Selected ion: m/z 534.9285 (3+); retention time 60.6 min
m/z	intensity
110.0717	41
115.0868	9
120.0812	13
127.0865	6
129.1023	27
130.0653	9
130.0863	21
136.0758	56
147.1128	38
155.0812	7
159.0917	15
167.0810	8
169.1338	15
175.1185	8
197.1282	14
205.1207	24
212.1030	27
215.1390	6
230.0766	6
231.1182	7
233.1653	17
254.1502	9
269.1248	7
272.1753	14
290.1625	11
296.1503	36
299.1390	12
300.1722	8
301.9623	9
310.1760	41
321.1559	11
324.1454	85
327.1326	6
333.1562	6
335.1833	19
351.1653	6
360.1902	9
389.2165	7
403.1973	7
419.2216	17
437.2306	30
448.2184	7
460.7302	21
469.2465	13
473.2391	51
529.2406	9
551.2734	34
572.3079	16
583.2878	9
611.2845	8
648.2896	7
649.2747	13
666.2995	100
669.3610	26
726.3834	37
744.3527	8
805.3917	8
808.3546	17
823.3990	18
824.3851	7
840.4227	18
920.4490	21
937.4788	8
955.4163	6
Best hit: HWINDPNGPVYYK
Reliability: firm, 99%
Mods: none; Error: +0.6 ppm; Explained intensity: 81%; Bond coverage: 11 of 12; Source protein: Beta-fructofuranosidase, insoluble isoenzyme CWINV4 (CWINV4, Q8W413); Position in protein: 60-72; Taxon: Arabidopsis thaliana; Precursor neutral mass: 1601.764 Da
Ion assignments: 110.0717 H immonium | 127.0865 int GP-28 | 129.1023 y1-18 | 130.0863 y1-17 | 136.0758 Y immonium | 147.1128 y1 | 155.0812 int GP | 159.0917 W immonium | 169.1338 int PV-28 | 197.1282 int PV | 212.1030 int PN | 230.0766 int ND | 254.1502 int GPV | 269.1248 int PNG | 272.1753 int WI-28 | 296.1503 a2 | 299.1390 int YY-28 | 300.1722 int WI | 310.1760 y2 | 324.1454 b2 | 327.1326 int YY | 335.1833 y5^2+ | 360.1902 int PVY | 419.2216 b3-18 | 437.2306 b3 | 460.7302 y8-17^2+ | 469.2465 y8^2+ | 473.2391 y3 | 529.2406 int WIND | 551.2734 b4 | 572.3079 y4 | 648.2896 b5-18 | 649.2747 b5-17 | 666.2995 b5 | 669.3610 y5 | 726.3834 y6 | 823.3990 y7-17 | 840.4227 y7 | 920.4490 y8-17 | 937.4788 y8

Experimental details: In terms of species, the sample is from Arabidopsis thaliana. Experimental condition: strain: Columbia-0; genotype: wild type. The proteins were cleaved with trypsin. Spectra were recorded on Q Exactive HF using HCD fragmentation.